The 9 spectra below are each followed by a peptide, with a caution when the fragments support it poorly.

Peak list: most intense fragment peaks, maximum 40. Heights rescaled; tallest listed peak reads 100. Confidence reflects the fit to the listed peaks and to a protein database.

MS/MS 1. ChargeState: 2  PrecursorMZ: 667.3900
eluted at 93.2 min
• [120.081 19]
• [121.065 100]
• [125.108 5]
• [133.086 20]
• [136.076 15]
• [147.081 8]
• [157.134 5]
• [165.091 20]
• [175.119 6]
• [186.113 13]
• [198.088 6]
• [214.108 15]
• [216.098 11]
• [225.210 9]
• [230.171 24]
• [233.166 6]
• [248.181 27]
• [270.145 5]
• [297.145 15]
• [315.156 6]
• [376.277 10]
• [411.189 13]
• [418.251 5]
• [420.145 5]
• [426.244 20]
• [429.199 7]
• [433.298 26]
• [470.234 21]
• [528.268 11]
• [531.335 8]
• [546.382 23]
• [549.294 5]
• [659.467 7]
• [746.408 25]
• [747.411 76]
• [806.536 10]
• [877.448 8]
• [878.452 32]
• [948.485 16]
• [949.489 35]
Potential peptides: no peptide assigned

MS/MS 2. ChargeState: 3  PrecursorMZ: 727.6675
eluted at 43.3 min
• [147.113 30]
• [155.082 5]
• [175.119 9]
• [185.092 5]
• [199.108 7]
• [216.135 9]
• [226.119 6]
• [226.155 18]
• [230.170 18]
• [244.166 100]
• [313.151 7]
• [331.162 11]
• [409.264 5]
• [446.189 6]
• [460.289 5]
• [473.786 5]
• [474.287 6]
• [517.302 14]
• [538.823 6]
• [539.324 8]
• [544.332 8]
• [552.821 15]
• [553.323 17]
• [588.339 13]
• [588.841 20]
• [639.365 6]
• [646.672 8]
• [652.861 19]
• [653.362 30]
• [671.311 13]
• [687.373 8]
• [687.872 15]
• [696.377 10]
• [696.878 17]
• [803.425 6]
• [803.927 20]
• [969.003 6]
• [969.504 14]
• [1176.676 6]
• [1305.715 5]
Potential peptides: unknown

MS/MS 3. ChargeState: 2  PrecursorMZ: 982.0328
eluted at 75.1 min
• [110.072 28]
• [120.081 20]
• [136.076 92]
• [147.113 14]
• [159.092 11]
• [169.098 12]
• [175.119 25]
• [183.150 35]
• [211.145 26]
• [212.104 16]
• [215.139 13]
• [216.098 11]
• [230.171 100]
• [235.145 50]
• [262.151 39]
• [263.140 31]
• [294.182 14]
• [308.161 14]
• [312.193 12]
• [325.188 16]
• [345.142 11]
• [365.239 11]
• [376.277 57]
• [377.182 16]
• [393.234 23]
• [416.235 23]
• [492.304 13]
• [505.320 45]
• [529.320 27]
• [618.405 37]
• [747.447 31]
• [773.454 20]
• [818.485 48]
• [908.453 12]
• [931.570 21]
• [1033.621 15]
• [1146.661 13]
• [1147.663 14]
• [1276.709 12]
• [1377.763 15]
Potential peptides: unidentified

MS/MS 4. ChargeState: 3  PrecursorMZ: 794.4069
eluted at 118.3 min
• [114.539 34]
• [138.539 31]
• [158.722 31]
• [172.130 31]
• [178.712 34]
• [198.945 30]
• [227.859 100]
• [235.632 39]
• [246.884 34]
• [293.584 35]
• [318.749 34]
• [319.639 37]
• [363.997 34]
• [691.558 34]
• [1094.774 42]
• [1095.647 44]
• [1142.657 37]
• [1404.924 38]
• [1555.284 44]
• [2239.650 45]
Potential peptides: no reliable match

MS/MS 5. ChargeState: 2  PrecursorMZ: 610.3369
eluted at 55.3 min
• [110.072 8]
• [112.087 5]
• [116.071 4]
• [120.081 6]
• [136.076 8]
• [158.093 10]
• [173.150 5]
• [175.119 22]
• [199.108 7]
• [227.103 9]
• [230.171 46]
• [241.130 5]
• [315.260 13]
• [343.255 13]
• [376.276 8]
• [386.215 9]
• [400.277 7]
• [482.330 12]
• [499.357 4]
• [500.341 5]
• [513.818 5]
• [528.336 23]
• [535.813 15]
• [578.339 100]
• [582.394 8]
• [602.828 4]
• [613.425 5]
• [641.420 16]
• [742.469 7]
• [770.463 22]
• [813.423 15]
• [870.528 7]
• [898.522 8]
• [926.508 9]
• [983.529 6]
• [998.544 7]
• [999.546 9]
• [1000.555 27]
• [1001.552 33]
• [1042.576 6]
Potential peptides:
- (tmt)-LGQLEQM(ox)R, 0.95
What each peak is: imm(R-NH3) (112.087), y1-NH3 (158.093), y1 (175.119), intact tag (230.171), a1 (315.260), b1 (343.255), y3-CH4SO (386.215), b2 (400.277), a3 (500.341), b3 (528.336), precursor-CH4SO^2 (578.339), a4 (613.425), b4 (641.420), a5 (742.469), b5 (770.463), y7-CH4SO (813.423), a6 (870.528), b6 (898.522)

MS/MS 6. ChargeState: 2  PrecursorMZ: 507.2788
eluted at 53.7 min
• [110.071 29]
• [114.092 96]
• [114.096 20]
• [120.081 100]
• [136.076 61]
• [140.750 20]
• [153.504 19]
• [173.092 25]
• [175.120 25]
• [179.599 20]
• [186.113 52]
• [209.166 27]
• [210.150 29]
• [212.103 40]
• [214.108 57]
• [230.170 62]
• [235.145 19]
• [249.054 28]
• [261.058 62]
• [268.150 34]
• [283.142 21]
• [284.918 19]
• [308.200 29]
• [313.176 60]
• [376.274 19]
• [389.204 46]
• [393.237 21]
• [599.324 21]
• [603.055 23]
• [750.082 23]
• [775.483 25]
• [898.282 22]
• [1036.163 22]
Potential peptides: unknown

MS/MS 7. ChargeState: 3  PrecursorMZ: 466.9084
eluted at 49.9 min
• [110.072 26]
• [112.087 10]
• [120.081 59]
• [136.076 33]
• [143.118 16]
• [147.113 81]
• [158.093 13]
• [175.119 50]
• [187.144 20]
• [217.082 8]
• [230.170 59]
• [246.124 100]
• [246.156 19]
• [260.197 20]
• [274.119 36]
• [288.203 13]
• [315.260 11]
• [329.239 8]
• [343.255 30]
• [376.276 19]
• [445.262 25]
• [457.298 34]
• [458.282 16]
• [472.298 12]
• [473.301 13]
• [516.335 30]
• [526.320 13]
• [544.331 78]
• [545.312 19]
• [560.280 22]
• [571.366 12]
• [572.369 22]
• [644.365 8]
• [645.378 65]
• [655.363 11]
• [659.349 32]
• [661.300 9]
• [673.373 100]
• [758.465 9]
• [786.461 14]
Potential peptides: not identified

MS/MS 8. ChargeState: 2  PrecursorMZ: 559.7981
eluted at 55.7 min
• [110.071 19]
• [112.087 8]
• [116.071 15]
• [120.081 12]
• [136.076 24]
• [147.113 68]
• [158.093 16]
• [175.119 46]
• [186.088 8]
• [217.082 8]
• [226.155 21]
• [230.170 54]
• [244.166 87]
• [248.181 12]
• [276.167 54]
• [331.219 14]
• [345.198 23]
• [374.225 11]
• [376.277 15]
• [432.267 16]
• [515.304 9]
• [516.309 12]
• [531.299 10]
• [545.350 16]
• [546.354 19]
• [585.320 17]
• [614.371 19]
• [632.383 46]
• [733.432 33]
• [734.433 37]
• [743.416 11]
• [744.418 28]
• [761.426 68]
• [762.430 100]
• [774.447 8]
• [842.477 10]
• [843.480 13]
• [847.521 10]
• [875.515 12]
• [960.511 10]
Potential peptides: unidentified

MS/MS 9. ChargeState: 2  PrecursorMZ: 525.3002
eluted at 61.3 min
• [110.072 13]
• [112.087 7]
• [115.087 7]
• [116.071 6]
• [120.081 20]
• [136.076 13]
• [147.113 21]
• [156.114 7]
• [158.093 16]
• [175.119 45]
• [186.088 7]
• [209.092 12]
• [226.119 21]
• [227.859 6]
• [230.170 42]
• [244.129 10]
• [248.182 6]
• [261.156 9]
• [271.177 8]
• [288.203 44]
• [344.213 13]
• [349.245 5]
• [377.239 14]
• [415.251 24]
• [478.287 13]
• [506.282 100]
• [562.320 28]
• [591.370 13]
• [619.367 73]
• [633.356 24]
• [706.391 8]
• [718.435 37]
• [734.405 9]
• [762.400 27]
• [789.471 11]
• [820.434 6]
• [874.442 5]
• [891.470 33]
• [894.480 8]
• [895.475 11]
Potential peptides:
- (tmt)-NAFAELR, 0.90
What each peak is: imm(R-NH3) (112.087), imm(F) (120.081), y1-NH3 (158.093), y1 (175.119), intact tag (230.170), y2-NH3 (271.177), y2 (288.203), b1 (344.213), b2 (415.251), b3 (562.320), b4 (633.356), y6 (706.391), a5 (734.405), b5 (762.400)

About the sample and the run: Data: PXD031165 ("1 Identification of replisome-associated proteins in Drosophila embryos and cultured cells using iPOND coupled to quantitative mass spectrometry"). The biological source of the sample is Drosophila melanogaster. Conditions of this sample: extract: iPOND streptavidin pull-down of EdU-labelled nascent chromatin; multiplexed conditions: EdU pulse and thymidine chase replicates. Digestion was done with trypsin. How were the ions fragmented? By HCD.